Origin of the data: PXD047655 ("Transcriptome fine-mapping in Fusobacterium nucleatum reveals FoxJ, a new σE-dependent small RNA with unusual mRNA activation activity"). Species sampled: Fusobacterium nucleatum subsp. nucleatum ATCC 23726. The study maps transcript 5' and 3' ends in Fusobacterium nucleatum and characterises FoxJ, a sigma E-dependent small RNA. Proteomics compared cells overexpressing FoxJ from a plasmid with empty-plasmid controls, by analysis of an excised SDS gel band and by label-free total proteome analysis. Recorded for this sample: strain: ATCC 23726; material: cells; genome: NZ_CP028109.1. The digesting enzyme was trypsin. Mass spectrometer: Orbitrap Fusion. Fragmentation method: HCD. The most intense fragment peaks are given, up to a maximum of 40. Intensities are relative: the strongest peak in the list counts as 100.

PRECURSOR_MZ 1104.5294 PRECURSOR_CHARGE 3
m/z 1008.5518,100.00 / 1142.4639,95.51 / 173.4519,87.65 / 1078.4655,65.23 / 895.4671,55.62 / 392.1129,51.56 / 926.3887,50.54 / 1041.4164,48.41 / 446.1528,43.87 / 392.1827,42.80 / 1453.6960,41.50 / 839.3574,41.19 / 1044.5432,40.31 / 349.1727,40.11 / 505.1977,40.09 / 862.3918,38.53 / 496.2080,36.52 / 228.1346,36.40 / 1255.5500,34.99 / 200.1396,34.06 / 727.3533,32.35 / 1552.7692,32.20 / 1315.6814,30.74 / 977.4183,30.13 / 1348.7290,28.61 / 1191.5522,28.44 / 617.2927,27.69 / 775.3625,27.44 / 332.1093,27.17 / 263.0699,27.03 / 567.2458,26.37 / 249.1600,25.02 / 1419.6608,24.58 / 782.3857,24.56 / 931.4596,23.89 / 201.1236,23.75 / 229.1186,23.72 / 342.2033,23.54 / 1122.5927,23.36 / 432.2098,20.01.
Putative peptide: KAGYNTFLINSEDVYIDLLTDSGTNAM(ox)SDK, probability 0.99
Elemental formula: C143H223N35O53S; Calculated monoisotopic mass: 3310.5551 Da; Error: +3.4 ppm; Explained intensity: 77%; Bonds covered: 15 of 29; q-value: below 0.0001; Protein: Tyrosine phenol-lyase (tpl, Q8RHM6); Organism: Fusobacterium nucleatum; Order not shown by the fragments: K1-A2, G3-F7, S11-D13, Y15-L18, G23-N25, S28-K30
Interpreted peaks: 349.1727 [y(3)], 496.2080 [y(4)], 567.2458 [y(5)], 839.3574 [y(8)], 926.3887 [y(9)], 1041.4164 [y(10)], 1142.4639 [y(11)], 1255.5500 [y(12)], 200.1396 [b(2)], 782.3857 [b(7)], 895.4671 [b(8)], 1008.5518 [b(9)], 1122.5927 [b(10)], 1453.6960 [b(13)], 727.3533 [b(13)²⁺], 1552.7692 [b(14)], 432.2098 [y(4)-CH4SO], 617.2927 [y(6)-CH4SO], 775.3625 [y(8)-CH4SO], 862.3918 [y(9)-CH4SO], 977.4183 [y(10)-CH4SO], 1078.4655 [y(11)-CH4SO], 1191.5522 [y(12)-CH4SO], 1419.6608 [y(14)-CH4SO], 201.1236 [int. ID-CO], 228.1346 [int. IN], 229.1186 [int. ID], 332.1093 [int. SED], 342.2033 [int. IDL], 392.1827 [int. YID], 446.1528 [int. NSED]